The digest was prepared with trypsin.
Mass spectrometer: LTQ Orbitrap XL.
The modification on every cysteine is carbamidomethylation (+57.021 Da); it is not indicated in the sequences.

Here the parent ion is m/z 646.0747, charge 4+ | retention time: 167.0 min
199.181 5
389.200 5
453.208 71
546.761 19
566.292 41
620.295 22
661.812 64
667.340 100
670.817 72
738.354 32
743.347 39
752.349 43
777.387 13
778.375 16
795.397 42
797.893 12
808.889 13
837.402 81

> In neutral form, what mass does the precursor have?
The neutral mass is 2580.270 Da, from (m/z − 1.00728) × 4.

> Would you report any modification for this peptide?
No, there is none to report.

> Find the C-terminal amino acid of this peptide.
Arginine, written R.

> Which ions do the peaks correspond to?
389.200: y6-18(2+)
453.208: y3
546.761: b9(2+)
566.292: y4
620.295: b10(2+)
661.812: b11-18(2+)
667.340: y5
670.817: b11(2+)
743.347: b12-18(2+)
752.349: b12(2+)
777.387: y6-18
778.375: y6-17
795.397: y6
808.889: b13(2+)
837.402: b14(2+)

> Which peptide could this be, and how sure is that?
* AINHERDQQFTYLGLQTLYDR - confident

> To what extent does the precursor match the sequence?
Computed m/z 646.0753, giving -0.9 ppm error.

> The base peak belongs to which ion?
Ion: y5. m/z: 667.340. Corresponds to the last 5 residues (TLYDR), charge 1+.

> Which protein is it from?
Ribonucleoside-diphosphate reductase (nrdA, Q88NM8), residues 286 to 306.

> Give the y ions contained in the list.
y3, y4, y5 and y6.